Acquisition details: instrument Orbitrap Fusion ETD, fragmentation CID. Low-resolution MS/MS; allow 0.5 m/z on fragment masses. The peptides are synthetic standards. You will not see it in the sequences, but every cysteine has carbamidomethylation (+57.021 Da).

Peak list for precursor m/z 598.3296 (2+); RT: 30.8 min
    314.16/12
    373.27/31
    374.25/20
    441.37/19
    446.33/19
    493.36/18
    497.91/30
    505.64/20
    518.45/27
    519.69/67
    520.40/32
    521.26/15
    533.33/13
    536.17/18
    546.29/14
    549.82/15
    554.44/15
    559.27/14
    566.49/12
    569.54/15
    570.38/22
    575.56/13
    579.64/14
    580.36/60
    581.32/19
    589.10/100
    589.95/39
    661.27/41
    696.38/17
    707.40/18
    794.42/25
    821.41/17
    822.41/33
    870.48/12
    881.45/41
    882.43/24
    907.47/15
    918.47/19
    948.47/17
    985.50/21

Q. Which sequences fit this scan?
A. PLDSSHIASIR
P(correct): 0.99

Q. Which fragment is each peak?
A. [(446.33, "y4"), (559.27, "y5"), (696.38, "y6"), (870.48, "y8"), (985.50, "y9"), (493.36, "y9^2"), (549.82, "y10^2"), (821.41, "b8"), (589.10, "precursor-H2O^2")]

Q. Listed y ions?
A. y4, y5, y6, y8, y9 and y10.